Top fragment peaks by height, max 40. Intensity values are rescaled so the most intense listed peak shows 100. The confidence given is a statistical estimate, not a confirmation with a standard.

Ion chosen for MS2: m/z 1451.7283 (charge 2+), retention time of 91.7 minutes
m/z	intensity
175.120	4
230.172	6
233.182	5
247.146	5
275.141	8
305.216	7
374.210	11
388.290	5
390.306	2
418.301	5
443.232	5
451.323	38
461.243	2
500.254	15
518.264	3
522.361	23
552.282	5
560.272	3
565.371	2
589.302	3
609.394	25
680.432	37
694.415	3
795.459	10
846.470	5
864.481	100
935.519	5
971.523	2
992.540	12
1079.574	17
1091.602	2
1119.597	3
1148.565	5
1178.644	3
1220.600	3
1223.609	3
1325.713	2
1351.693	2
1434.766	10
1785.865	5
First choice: (tmtpro)-LFEYGGFPPESNYLFLGDYVDR
ID confidence: probable, 90%
Calculated mass: 2901.4186 Da | Mass error: +8.1 ppm | Neutral mass: 2901.442 Da
Labelled peaks:
175.120	4	y1
230.172	6	unknown
233.182	5	unknown
247.146	5	unknown
275.141	8	unknown
305.216	7	whole tag
374.210	11	unknown
388.290	5	unknown
390.306	2	a1
418.301	5	b1
443.232	5	unknown
451.323	38	unknown
461.243	2	unknown
500.254	15	unknown
518.264	3	unknown
522.361	23	unknown
552.282	5	y4
560.272	3	unknown
565.371	2	b2
589.302	3	unknown
609.394	25	unknown
680.432	37	unknown
694.415	3	b3
795.459	10	unknown
846.470	5	unknown
864.481	100	unknown
935.519	5	unknown
971.523	2	b6
992.540	12	unknown
1079.574	17	unknown
1091.602	2	unknown
1119.597	3	unknown
1148.565	5	unknown
1178.644	3	unknown
1220.600	3	unknown
1223.609	3	unknown
1325.713	2	unknown
1351.693	2	unknown
1434.766	10	unknown
1785.865	5	unknown

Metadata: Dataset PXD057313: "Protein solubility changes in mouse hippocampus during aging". The material is from Mus musculus. Protein digestion was performed with trypsin. Precursors were fragmented using HCD; instrument: Orbitrap Exploris 480.